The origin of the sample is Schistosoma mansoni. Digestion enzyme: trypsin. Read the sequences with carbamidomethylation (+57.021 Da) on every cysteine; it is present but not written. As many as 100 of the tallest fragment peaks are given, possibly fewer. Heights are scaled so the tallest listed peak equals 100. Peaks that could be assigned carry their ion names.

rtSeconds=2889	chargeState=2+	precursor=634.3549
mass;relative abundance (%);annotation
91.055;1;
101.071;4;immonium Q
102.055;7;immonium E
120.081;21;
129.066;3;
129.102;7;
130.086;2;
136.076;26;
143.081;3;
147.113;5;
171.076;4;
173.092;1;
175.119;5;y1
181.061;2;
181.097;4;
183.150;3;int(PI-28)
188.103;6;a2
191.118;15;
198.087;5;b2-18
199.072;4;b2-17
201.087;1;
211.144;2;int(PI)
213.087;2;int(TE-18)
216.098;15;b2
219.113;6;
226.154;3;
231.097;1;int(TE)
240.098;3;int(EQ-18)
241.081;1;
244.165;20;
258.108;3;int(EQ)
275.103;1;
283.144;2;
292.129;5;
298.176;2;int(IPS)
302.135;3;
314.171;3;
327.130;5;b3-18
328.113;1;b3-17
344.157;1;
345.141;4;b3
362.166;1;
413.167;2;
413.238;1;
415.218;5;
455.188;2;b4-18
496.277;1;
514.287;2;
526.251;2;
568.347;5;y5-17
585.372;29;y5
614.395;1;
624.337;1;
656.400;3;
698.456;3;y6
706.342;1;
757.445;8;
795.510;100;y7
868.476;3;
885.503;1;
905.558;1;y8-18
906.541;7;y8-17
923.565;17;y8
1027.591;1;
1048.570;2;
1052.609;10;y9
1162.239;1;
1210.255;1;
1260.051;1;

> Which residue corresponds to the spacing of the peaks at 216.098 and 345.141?
The two peaks differ by 129.043; this matches glutamate (E), residue mass 129.043.

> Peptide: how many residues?
Its length is 11 residues.

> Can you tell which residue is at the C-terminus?
Arginine (R).

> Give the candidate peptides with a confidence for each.
- NTEQPIPSILR	99%
Looks chimeric with: AFYQTAELVPK (2+), giving y1 147.113; b2 219.113; y2 244.165; y6 656.400; y7 757.445; y8 885.503; y9 1048.570